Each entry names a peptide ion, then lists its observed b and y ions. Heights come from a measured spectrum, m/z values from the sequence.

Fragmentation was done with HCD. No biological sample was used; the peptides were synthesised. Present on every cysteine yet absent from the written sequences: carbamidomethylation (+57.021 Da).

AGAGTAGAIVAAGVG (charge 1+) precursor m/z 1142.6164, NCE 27
pic 1067.5844 / 45 [b14]
pic 968.5160 / 52 [b13]
pic 911.4945 / 54 [b12]
pic 840.4574 / 68 [b11]
pic 785.4516 / 2 [y10]
pic 769.4203 / 87 [b10]
pic 714.4145 / 2 [y9]
pic 670.3519 / 100 [b9]
pic 586.3559 / 5 [y7]
pic 557.2678 / 71 [b8]
pic 486.2307 / 13 [b7]
pic 473.2718 / 4 [y6]
pic 429.2092 / 13 [b6]
pic 374.2034 / 3 [y5]
pic 358.1721 / 8 [b5]

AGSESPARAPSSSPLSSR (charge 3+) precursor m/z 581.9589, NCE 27
pic 1185.5494 / 1 [b13]
pic 988.5058 / 1 [y10]
pic 917.4687 / 4 [y9]
pic 836.9161 / 11 [y17(2+)]
pic 827.4006 / 3 [b9]
pic 820.4159 / 3 [y8]
pic 808.4053 / 11 [y16(2+)]
pic 764.8893 / 20 [y15(2+)]
pic 733.3839 / 3 [y7]
pic 700.3680 / 80 [y14(2+)]
pic 656.8521 / 100 [y13(2+)]
pic 646.3519 / 4 [y6]
pic 608.3256 / 5 [y12(2+)]
pic 572.8071 / 4 [y11(2+)]
pic 559.3198 / 13 [y5]
pic 549.7623 / 2 [b12(2+)]
pic 506.2463 / 2 [b11(2+)]
pic 462.2671 / 1 [y4]
pic 459.2380 / 4 [y9(2+)]
pic 432.1725 / 3 [b5]
pic 349.1830 / 1 [y3]
pic 345.1405 / 3 [b4]
pic 323.6796 / 1 [y6(2+)]
pic 280.1635 / 8 [y5(2+)]
pic 216.0979 / 7 [b3]
pic 175.1190 / 2 [y1]
pic 129.0659 / 4 [b2]

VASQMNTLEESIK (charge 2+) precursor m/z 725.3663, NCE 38
pic 1350.6570 / 4 [y12]
pic 1279.6199 / 10 [y11]
pic 1192.5878 / 3 [y10]
pic 1064.5293 / 44 [y9]
pic 933.4888 / 47 [y8]
pic 819.4458 / 35 [y7]
pic 718.3981 / 33 [y6]
pic 631.2868 / 2 [b6]
pic 605.3141 / 55 [y5]
pic 517.2439 / 3 [b5]
pic 476.2715 / 51 [y4]
pic 386.2034 / 6 [b4]
pic 347.2289 / 53 [y3]
pic 260.1969 / 19 [y2]
pic 258.1448 / 10 [b3]
pic 171.1128 / 100 [b2]
pic 147.1128 / 42 [y1]

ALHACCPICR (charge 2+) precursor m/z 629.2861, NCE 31
pic 1073.4437 / 12 [y8]
pic 936.3848 / 77 [y7]
pic 923.4226 / 2 [b8]
pic 865.3477 / 50 [y6]
pic 705.3171 / 14 [y5]
pic 593.7675 / 8 [y9(2+)]
pic 553.2551 / 2 [b5]
pic 545.2864 / 12 [y4]
pic 537.2255 / 100 [y8(2+)]
pic 393.2245 / 10 [b4]
pic 335.1496 / 3 [y2]
pic 322.1874 / 37 [b3]
pic 175.1190 / 9 [y1]